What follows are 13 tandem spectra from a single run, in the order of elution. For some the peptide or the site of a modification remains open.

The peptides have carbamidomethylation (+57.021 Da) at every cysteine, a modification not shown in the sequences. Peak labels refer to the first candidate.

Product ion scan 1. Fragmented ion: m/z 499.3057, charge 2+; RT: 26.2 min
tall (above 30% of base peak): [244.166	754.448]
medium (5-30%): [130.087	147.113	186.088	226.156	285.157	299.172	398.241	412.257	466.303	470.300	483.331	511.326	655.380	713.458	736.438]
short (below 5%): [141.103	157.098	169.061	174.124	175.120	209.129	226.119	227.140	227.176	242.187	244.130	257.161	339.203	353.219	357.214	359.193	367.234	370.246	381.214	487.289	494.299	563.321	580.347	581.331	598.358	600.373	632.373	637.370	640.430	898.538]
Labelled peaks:
| m/z | ion |
|---|---|
| 147.113 | y1 +K |
| 244.166 | y2 +P |
| 359.193 | y3 +D |
| 487.289 | y4 +K |
| 600.373 | y5 +L |
| 713.458 | y6 +L |
| 898.538 | y8 +GQ |
| 157.098 | b2 +VG |
| 285.157 | b3 +Q |
| 398.241 | b4 +L |
| 511.326 | b5 +L |
| 754.448 | b7 +KD |
| 130.087 | y1-NH3 |
| 226.156 | y2-H2O |
| 227.140 | y2-NH3 |
| 412.257 | y7-H2O++ |
| 381.214 | b4-NH3 |
| 494.299 | b5-NH3 |
| 736.438 | b7-H2O |
| 257.161 | a3 |
| 370.246 | a4 |
| 483.331 | a5 |
| 186.088 | int. GQ |
| 227.176 | int. LL |
| 242.187 | int. LK |
| 244.130 | int. KD |
| 299.172 | int. GQL |
| 357.214 | int. LKD |
| 470.300 | int. LLKD |
Candidates: {"VGQLLKDPK": "almost certain"}
Share of listed intensity explained: 84%
Organism: Mus musculus

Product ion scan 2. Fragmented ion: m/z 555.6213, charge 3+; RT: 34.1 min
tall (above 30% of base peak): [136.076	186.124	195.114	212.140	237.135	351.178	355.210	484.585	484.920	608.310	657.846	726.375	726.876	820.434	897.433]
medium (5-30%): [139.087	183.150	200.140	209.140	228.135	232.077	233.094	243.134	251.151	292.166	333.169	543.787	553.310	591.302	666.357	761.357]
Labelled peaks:
| m/z | ion |
|---|---|
| 553.310 | y5 |
| 355.210 | y6++ +R |
| 543.787 | y9++ +VYD |
| 608.310 | y10++ +E |
| 657.846 | y11++ +V |
| 726.375 | y12++ +H |
| 484.585 | y12+++ |
| 351.178 | b3 +NVH |
| 333.169 | b3-H2O |
| 186.124 | a2 |
| 136.076 | immonium Y |
| 484.920 | y12+++ isotope |
| 726.876 | y12++ isotope |
Candidates: {"NVHVEVYDRPSPPR": "highly likely"}
Share of listed intensity explained: 55%
Organism: Mus musculus

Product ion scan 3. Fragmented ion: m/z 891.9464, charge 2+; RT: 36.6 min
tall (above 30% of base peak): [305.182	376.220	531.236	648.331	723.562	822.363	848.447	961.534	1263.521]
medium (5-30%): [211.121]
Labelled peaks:
| m/z | ion |
|---|---|
| 305.182 | y3 +GTK |
| 376.220 | y4 +A |
| 648.331 | y7 +SNA |
| 848.447 | y9 +TV |
| 961.534 | y10 +L |
| 531.236 | b5 |
| 822.363 | b7 +YQ |
Candidates: {"KDTGEYQLTVSNAAGTK": "highly likely"}
Share of listed intensity explained: 78%
Organism: Mus musculus

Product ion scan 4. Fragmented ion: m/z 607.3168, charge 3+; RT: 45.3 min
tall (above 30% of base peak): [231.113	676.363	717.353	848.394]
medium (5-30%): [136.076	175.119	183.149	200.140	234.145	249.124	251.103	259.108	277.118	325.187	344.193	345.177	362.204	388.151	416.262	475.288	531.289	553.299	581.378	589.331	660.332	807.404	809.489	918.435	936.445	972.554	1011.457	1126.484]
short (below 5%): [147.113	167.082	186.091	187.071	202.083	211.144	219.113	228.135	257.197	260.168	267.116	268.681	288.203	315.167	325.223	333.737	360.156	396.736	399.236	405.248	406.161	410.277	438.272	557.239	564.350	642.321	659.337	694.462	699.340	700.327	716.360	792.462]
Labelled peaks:
| m/z | ion |
|---|---|
| 175.119 | y1 +R |
| 288.203 | y2 +L |
| 416.262 | y3 +Q |
| 531.289 | y4 +D |
| 660.332 | y5 +E |
| 717.353 | y6 +G |
| 848.394 | y7 +M |
| 1011.457 | y8 +Y |
| 1126.484 | y9 +D |
| 257.197 | b2 +KK |
| 581.378 | b5 +PLN |
| 694.462 | b6 +I |
| 809.489 | b7 +D |
| 405.248 | b7++ |
| 972.554 | b8 +Y |
| 399.236 | y3-NH3 |
| 642.321 | y5-H2O |
| 699.340 | y6-H2O |
| 700.327 | y6-NH3 |
| 564.350 | b5-NH3 |
| 792.462 | b7-NH3 |
| 396.736 | b7-NH3++ |
| 183.149 | int. PL-CO |
| 187.071 | int. GE |
| 200.140 | int. LN-CO |
| 211.144 | int. PL |
| 228.135 | int. LN |
| 325.187 | int. PLN |
| 438.272 | int. PLNI |
| 553.299 | int. PLNID |
| 716.360 | int. PLNIDY |
| 136.076 | immonium Y |
Candidates: {"KKPLNIDYMGEDQLR": "almost certain"}
Share of listed intensity explained: 57%
Organism: Mus musculus
Another precursor seems to contribute: EFEMSNLQSK [z=2] - y1 147.113, y2 234.145, b2 277.118, y3 362.204, b3 406.161, y4 475.288, y5 589.331, y6 676.363, y7 807.404, y8 936.445

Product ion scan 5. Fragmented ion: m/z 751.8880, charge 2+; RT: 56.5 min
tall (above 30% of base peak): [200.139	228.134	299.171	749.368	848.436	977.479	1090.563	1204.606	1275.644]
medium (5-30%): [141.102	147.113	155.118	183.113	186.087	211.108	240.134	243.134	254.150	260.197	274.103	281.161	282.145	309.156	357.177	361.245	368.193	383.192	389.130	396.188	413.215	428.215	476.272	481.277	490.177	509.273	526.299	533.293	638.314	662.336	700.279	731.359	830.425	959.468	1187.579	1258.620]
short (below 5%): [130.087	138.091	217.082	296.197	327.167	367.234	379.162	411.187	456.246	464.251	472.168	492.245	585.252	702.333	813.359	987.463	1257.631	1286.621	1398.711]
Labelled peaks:
| m/z | ion |
|---|---|
| 147.113 | y1 +K |
| 260.197 | y2 +I |
| 361.245 | y3 +T |
| 476.272 | y4 +D |
| 533.293 | y5 +G |
| 662.336 | y6 +E |
| 749.368 | y7 +S |
| 848.436 | y8 +V |
| 977.479 | y9 +E |
| 1090.563 | y10 +L |
| 1204.606 | y11 +N |
| 1275.644 | y12 +A |
| 228.134 | b2 +NL |
| 299.171 | b3 +A |
| 413.215 | b4 +N |
| 526.299 | b5 +L |
| 130.087 | y1-NH3 |
| 731.359 | y7-H2O |
| 830.425 | y8-H2O |
| 959.468 | y9-H2O |
| 1187.579 | y11-NH3 |
| 1257.631 | y12-H2O |
| 1258.620 | y12-NH3 |
| 211.108 | b2-NH3 |
| 281.161 | b3-H2O |
| 282.145 | b3-NH3 |
| 396.188 | b4-NH3 |
| 509.273 | b5-NH3 |
| 200.139 | a2 |
| 186.087 | int. AN |
| 217.082 | int. SE |
| 243.134 | int. LE |
| 274.103 | int. SEG |
| 357.177 | int. NLE |
| 389.130 | int. SEGD |
| 428.215 | int. ANLE |
| 456.246 | int. NLEV |
Candidates: {"NLANLEVSEGDTIK": "almost certain"}
Share of listed intensity explained: 85%
Organism: Mus musculus

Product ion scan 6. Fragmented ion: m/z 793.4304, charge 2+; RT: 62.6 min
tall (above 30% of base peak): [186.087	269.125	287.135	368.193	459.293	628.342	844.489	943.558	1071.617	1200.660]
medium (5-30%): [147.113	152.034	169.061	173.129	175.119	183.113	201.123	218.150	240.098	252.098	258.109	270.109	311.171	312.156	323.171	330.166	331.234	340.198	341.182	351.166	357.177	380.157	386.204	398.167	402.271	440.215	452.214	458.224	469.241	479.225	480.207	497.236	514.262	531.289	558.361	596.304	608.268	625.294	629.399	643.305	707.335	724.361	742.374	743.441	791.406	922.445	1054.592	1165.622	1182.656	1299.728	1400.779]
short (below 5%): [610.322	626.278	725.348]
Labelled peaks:
| m/z | ion |
|---|---|
| 147.113 | y1 +K |
| 218.150 | y2 +A |
| 331.234 | y3 +L |
| 402.271 | y4 +A |
| 459.293 | y5 +G |
| 558.361 | y6 +V |
| 629.399 | y7 +A |
| 743.441 | y8 +N |
| 844.489 | y9 +T |
| 943.558 | y10 +V |
| 1071.617 | y11 +Q |
| 1200.660 | y12 +E |
| 1299.728 | y13 +V |
| 1400.779 | y14 +T |
| 186.087 | b2 +GQ |
| 287.135 | b3 +T |
| 386.204 | b4 +V |
| 643.305 | b6 +EQ |
| 742.374 | b7 +V |
| 201.123 | y2-NH3 |
| 1054.592 | y11-NH3 |
| 1182.656 | y12-H2O |
| 169.061 | b2-NH3 |
| 269.125 | b3-H2O |
| 270.109 | b3-NH3 |
| 368.193 | b4-H2O |
| 497.236 | b5-H2O |
| 625.294 | b6-H2O |
| 626.278 | b6-NH3 |
| 724.361 | b7-H2O |
| 725.348 | b7-NH3 |
| 240.098 | int. EQ-H2O |
| 258.109 | int. EQ |
| 312.156 | int. TVE-H2O |
| 330.166 | int. TVE |
| 357.177 | int. VEQ |
| 458.224 | int. QTVE |
Candidates: {"GQTVEQVTNAVGALAK": "almost certain"}
Share of listed intensity explained: 78%
Organism: Mus musculus

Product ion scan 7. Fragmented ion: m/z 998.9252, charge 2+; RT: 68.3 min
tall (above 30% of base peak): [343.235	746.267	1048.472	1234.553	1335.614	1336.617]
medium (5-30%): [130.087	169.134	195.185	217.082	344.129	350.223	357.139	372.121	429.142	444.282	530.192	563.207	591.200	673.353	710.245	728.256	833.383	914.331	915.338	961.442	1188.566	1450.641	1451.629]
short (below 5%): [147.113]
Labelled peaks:
| m/z | ion |
|---|---|
| 147.113 | y1 +K |
| 343.235 | y3 +PV |
| 444.282 | y4 +T |
| 673.353 | y6 +ND |
| 833.383 | y7 +C |
| 961.442 | y8 +Q |
| 1048.472 | y9 +S |
| 1234.553 | y10 +W |
| 1450.641 | y12 +DT |
| 130.087 | y1-NH3 |
| 217.082 | int. TD |
Candidates: {"CEVGTDTWSQCNDTPVK": "almost certain"}
Share of listed intensity explained: 51%
Organism: Mus musculus

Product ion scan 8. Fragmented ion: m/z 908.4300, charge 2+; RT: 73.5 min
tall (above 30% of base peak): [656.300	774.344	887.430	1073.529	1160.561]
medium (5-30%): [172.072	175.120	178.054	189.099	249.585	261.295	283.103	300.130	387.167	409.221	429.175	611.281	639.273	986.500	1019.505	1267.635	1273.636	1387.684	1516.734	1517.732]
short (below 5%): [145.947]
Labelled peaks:
| m/z | ion |
|---|---|
| 656.300 | y6 |
| 1273.636 | y11 |
| 1387.684 | y12 +N |
| 429.175 | b4 |
| 1160.561 | b10 |
| 639.273 | y6-NH3 |
Candidates: {"(-17.03)-QAVM(+15.99)NSVFRQMSYAGK": "about even"}

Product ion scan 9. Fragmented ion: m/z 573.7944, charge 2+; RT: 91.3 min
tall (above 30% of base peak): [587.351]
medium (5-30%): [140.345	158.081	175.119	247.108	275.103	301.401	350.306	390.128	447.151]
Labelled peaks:
| m/z | ion |
|---|---|
| 175.119 | y1 +R |
| 587.351 | y5 |
| 275.103 | b2 +(-17.03)-QY |
| 390.128 | b3 +D |
| 447.151 | b4 +G |
| 247.108 | a2 |
Candidates: {"(-17.03)-QYDGLGELLR": "almost certain"}
Share of listed intensity explained: 85%
Organism: Mus musculus

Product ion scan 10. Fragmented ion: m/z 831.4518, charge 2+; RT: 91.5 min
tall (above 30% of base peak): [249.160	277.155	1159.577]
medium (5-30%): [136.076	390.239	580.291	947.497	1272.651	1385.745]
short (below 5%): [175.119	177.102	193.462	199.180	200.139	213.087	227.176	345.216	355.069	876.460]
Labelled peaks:
| m/z | ion |
|---|---|
| 175.119 | y1 +R |
| 876.460 | y7 |
| 947.497 | y8 +A |
| 1159.577 | y10 +PD |
| 580.291 | y10++ |
| 1272.651 | y11 +L |
| 1385.745 | y12 +L |
| 277.155 | b2 +YI |
| 390.239 | b3 +L |
| 249.160 | a2 |
| 199.180 | int. IL-CO |
| 213.087 | int. PD |
| 227.176 | int. IL |
| 136.076 | immonium Y |
Candidates: {"YILLPDAMNIELTR": "highly likely"}
Share of listed intensity explained: 96%
Organism: Mus musculus

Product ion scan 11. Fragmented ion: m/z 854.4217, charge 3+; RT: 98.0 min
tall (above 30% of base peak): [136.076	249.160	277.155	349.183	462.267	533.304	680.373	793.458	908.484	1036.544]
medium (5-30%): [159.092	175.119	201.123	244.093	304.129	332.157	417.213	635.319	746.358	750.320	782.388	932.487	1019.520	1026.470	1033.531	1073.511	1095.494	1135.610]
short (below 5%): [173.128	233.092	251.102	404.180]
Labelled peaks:
| m/z | ion |
|---|---|
| 175.119 | y1 +R |
| 349.183 | y3 +SS |
| 462.267 | y4 +L |
| 533.304 | y5 +A |
| 680.373 | y6 +F |
| 793.458 | y7 +I |
| 908.484 | y8 +D |
| 1036.544 | y9 +Q |
| 1135.610 | y10 +V |
| 277.155 | b2 +YL |
| 332.157 | y3-NH3 |
| 1019.520 | y9-NH3 |
| 249.160 | a2 |
| 173.128 | int. SI-CO |
| 201.123 | int. SI |
| 233.092 | int. YS-H2O |
| 244.093 | int. QD |
| 251.102 | int. YS |
| 136.076 | immonium Y |
Candidates: {"YLYSASIDLNDGNVQDIFALSSR": "highly likely"}
Share of listed intensity explained: 82%
Organism: Mus musculus

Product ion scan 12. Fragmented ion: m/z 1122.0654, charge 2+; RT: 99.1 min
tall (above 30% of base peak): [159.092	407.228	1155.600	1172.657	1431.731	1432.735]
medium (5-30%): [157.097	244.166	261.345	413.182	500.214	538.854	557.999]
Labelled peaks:
| m/z | ion |
|---|---|
| 244.166 | y2 +PK |
| 407.228 | y3 +Y |
| 1172.657 | y10 |
| 1431.731 | y13 +GSD |
| 500.214 | b4 |
| 157.097 | a2 |
| 413.182 | int. PWE |
| 159.092 | immonium W |
Candidates: {"SPWEQAIGSDPELLEALYPK": "highly likely"}
Share of listed intensity explained: 62%
Organism: Mus musculus

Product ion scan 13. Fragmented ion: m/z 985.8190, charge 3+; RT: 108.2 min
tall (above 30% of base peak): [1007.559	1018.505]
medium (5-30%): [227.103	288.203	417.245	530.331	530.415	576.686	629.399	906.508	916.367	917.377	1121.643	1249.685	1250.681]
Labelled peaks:
| m/z | ion |
|---|---|
| 288.203 | y2 +LR |
| 417.245 | y3 +E |
| 530.331 | y4 +I |
| 629.399 | y5 +V |
| 906.508 | y7 +NY |
| 1007.559 | y8 +T |
| 1249.685 | y10 +EI |
| 1018.505 | y18++ |
| 227.103 | int. EP |
| 1250.681 | y10 isotope |
Candidates: {"FGVSLTWEPPEYDGGAEITNYVIELR": "highly likely"}
Share of listed intensity explained: 78%
Organism: Mus musculus

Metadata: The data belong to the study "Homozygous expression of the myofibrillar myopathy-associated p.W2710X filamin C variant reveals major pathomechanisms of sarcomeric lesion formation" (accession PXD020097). Taxon: Mus musculus. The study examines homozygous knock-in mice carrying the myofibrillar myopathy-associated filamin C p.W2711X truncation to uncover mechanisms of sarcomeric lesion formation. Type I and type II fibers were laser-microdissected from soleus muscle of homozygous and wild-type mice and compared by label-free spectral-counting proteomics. The sample: material: soleus muscle fiber sarcoplasm, laser-microdissected; extract: tryptic digest. Digestion enzyme: trypsin. Acquisition instrument: Q Exactive.